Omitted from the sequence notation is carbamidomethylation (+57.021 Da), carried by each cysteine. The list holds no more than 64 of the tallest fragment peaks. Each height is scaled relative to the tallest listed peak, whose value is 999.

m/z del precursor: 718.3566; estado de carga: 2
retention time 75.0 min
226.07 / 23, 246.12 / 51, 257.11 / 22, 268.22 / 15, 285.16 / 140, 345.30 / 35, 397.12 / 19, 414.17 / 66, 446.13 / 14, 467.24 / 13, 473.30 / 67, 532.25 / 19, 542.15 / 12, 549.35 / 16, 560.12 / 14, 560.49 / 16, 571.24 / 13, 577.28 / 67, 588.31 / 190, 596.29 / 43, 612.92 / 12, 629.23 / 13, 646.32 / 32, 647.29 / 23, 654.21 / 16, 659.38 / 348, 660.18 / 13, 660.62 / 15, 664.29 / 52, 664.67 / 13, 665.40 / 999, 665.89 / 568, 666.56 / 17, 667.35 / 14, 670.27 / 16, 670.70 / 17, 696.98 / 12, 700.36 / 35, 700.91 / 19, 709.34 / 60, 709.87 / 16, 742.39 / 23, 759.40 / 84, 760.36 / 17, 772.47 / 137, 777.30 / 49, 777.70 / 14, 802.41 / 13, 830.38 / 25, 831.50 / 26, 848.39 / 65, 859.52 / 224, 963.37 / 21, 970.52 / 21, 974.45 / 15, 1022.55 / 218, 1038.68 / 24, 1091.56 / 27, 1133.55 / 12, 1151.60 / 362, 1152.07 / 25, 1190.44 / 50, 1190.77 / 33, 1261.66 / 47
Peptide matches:
1. NGIEYSIADQVAR	0.99
Calculated monoisotopic mass: 1434.7103 Da; Error: -8.1 ppm; Intensity explained: 53%; Bonds covered: 10 of 12; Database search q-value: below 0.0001; Protein match: Protochlorophyllide reductase (AB1Y20_011385, A0AB34IQG2); Taxon: Prymnesium parvum; Neutral mass: 1434.699 Da; Order taken from the database: N1-I3
Peak identities: 1151.60 is y10 | 659.38 is y6 | 859.52 is y8 | 1022.55 is y9 | 588.31 is y5 | 285.16 is b3 | 772.47 is y7 | 759.40 is b7-H2O | 473.30 is y4 | 577.28 is b5 | 414.17 is b4 | 848.39 is b8 | 709.34 is prec-H2O++ | 664.29 is b6 | 246.12 is y2 | 1190.44 is b11 | 777.30 is b7 | 1261.66 is b12 | 345.30 is y3 | 646.32 is b6-H2O | 1091.56 is b10 | 831.50 is b8-NH3 | 830.38 is b8-H2O | 257.11 is a3 | 963.37 is b9 | 660.18 is y6 M+1

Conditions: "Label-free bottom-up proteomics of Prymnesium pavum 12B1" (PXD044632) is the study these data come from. The sample material stems from Prymnesium parvum. Sample details: strain: 12B1; material: lyophilized cell pellet; extract: tryptic peptides (urea/SDS lysate). The proteins underwent trypsin digestion. For these measurements the instrument was Orbitrap Fusion and fragmentation was done by CID. Expect fragment mass errors of up to 0.5 m/z.